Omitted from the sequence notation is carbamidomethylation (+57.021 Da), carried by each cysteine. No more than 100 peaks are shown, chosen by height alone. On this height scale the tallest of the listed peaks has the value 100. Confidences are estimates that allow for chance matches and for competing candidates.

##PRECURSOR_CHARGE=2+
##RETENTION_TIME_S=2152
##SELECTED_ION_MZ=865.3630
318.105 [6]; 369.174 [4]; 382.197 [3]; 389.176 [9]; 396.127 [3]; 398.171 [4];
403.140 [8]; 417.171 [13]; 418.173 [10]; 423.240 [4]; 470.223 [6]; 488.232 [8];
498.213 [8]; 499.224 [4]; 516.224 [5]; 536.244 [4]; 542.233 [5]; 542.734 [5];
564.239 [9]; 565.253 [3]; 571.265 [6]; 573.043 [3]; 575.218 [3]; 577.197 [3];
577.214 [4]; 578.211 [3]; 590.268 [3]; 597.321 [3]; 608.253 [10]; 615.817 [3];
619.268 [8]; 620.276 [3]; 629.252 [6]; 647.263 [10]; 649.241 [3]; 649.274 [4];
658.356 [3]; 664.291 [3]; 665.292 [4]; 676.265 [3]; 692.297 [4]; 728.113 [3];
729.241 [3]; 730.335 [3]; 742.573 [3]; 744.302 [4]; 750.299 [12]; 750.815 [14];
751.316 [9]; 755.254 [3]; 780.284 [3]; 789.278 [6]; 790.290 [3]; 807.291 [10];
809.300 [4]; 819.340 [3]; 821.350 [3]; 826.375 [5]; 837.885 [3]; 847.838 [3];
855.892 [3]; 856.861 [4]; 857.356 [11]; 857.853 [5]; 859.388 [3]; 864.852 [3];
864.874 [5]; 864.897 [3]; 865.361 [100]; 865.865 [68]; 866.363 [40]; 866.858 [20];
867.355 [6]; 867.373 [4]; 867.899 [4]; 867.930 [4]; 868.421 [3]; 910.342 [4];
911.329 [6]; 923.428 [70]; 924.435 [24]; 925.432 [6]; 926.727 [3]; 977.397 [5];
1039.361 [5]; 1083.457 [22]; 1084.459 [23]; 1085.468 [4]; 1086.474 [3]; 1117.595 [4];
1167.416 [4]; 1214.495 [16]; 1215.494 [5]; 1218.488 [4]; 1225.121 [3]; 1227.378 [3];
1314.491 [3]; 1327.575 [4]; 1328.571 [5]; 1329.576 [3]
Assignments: 826.375 -> y7, 923.428 -> y8, 1083.457 -> y9, 542.233 -> y9++, 1214.495 -> y10, 1327.575 -> y11, 664.291 -> y11++, 403.140 -> b4, 516.224 -> b5, 647.263 -> b6, 807.291 -> b7, 498.213 -> b5-H2O, 629.252 -> b6-H2O, 789.278 -> b7-H2O, 488.232 -> a5, 619.268 -> a6, 865.361 -> parent++, 417.171 -> internal-N[Deamidated]GLM, 542.734 -> y9++ M+1, 620.276 -> a6 M+1, 865.865 -> parent++ M+1, 866.363 -> parent++ M+2, 866.858 -> parent++ M+3, 924.435 -> y8 M+1, 925.432 -> y8 M+2, 1084.459 -> y9 M+1, 1085.468 -> y9 M+2, 1086.474 -> y9 M+3, 1215.494 -> y10 M+1, 1328.571 -> y11 M+1, 1329.576 -> y11 M+2
Suggested sequence: TEN[Deamidated]GLMCPACTATFR
Match confidence: 0.95
Elemental formula: C70H112N20O25S3
Calculated mass: 1728.7270 Da
Matched intensity: 63%
Stretches of unproven order: T1-G4, A9-R15

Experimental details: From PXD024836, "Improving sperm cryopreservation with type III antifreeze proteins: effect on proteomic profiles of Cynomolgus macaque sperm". Recorded for this sample: organism: Macaca fascicularis; material: sperm. The digest was prepared with trypsin. Run on timsTOF Pro.